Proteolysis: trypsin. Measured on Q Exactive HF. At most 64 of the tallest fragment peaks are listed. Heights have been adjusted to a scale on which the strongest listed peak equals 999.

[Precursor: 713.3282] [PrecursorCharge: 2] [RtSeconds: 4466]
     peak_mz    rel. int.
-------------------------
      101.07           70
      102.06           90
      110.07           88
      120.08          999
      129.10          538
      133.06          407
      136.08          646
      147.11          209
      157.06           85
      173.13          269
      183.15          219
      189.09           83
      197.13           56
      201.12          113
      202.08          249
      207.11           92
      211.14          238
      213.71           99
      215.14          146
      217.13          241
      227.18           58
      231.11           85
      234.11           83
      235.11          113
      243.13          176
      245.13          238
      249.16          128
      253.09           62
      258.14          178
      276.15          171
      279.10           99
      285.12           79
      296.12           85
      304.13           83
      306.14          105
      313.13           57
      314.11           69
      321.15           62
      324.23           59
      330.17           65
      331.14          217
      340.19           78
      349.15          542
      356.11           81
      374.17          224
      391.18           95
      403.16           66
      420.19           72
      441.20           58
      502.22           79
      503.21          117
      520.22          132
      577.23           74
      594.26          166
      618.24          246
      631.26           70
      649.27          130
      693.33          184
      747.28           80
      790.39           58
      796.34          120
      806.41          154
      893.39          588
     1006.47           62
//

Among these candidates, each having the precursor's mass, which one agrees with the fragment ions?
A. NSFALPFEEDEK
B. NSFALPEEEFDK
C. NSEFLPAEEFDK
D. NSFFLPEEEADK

Candidate A, NSFALPFEEDEK.

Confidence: firm, 99%
Peak assignments:
147.11,y1
276.15,y2
391.18,y3
520.22,y4
649.27,y5
796.34,y6
893.39,y7
1006.47,y8
202.08,b2
349.15,b3
420.19,b4
129.10,y1-18
258.14,y2-18
502.22,y4-18
631.26,y5-18
331.14,b3-18
403.16,b4-17
321.15,a3
306.14,int SFA
374.17,int PFE
503.21,int PFEE
618.24,int PFEED
747.28,int PFEEDE
102.06,E immonium
120.08,F immonium